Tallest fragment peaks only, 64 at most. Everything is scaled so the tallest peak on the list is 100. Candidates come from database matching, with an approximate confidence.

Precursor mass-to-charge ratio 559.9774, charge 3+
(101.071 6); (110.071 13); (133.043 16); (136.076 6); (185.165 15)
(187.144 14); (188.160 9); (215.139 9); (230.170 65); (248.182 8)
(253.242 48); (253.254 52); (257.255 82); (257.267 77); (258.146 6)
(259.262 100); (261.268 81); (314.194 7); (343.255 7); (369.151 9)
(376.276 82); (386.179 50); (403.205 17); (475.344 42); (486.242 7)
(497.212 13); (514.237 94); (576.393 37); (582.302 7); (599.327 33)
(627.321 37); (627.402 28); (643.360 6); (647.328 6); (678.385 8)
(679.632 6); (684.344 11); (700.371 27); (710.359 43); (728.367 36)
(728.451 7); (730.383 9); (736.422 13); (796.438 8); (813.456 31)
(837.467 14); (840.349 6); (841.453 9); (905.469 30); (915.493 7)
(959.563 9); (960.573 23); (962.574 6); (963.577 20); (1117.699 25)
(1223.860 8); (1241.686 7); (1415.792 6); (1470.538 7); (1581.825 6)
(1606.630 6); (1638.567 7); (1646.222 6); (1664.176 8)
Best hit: RNDQITLTC(cam)TVK(tmt)
Conf.: very high
Could also be: -
Elemental formula: C67[13C]4H125N20[15N]O23S
Share of listed intensity explained: 44%
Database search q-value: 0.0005
Order not shown by the fragments: R1-D3
Explained peaks: {"Imm-Q": 101.071, "Imm-C(cam)": 133.043, "whole tag": 230.170, "b3-NH3": 369.151, "y1": 376.276, "b3": 386.179, "y2": 475.344, "a4": 486.242, "b4-NH3": 497.212, "b4": 514.237, "y3": 576.393, "a5": 599.327, "b5": 627.321, "a6": 700.371, "b6-H2O": 710.359, "b6": 728.367, "y4": 736.422, "a7": 813.456, "y5": 837.467, "b7": 841.453}

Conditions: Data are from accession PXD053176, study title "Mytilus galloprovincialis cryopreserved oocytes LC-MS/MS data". Biological source: Mytilus galloprovincialis. Sample details: material: oocytes; multiplexed conditions: seawater control, DMSO 1.5 M, ethylene glycol 1.5 M, each cryoprotectant with flash freezing or monitored slow freezing; fraction: 4. Proteins were digested with trypsin. Spectra from LTQ Orbitrap Elite.